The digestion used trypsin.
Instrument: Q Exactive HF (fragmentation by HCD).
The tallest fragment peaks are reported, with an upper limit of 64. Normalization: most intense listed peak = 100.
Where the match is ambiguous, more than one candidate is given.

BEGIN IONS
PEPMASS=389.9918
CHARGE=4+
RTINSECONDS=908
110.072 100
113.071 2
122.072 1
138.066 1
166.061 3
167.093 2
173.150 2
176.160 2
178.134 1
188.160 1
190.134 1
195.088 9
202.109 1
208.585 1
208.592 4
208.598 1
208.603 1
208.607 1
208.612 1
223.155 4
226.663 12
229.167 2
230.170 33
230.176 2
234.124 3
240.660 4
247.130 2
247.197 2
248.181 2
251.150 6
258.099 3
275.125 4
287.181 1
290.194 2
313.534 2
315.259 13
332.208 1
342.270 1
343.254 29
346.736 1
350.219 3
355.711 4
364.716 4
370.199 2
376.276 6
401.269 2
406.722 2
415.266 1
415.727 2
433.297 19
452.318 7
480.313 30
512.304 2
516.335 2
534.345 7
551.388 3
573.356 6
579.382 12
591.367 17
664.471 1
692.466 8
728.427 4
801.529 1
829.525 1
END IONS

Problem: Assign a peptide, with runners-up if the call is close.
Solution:
- [TMT6plex]-IHVLHHGTGK[TMT6plex] | secure, 99%

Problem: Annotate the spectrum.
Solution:
110.072 → immonium H
167.093 → internal-HG-CO
195.088 → internal-HG
223.155 → internal-LH-CO
230.170 → whole tag
240.660 → b(2)(2+)
247.130 → internal-HH-CO
251.150 → internal-LH
275.125 → internal-HH
287.181 → y(4)-H2O(2+)
290.194 → b(3)(2+)
315.259 → a(1)
343.254 → b(1)
346.736 → b(4)(2+)
350.219 → internal-HVL
355.711 → y(5)-H2O(2+)
364.716 → y(5)(2+)
376.276 → y(1)
415.266 → b(5)(2+)
433.297 → y(2)
452.318 → a(2)
480.313 → b(2)
512.304 → b(7)(2+)
516.335 → y(3)-H2O
534.345 → y(3)
551.388 → a(3)
573.356 → y(4)-H2O
579.382 → b(3)
591.367 → y(4)
664.471 → a(4)
692.466 → b(4)
728.427 → y(5)
801.529 → a(5)
829.525 → b(5)

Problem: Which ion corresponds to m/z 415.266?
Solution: The m/z 415.266 peak is b(5)(2+), meaning the first 5 residues (IHVLH), charge 2+.

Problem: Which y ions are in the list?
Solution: y1, y2, y3, y4 and y5.

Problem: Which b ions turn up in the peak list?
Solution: b1, b2, b3, b4, b5 and b7.

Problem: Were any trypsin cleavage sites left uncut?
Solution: None were missed.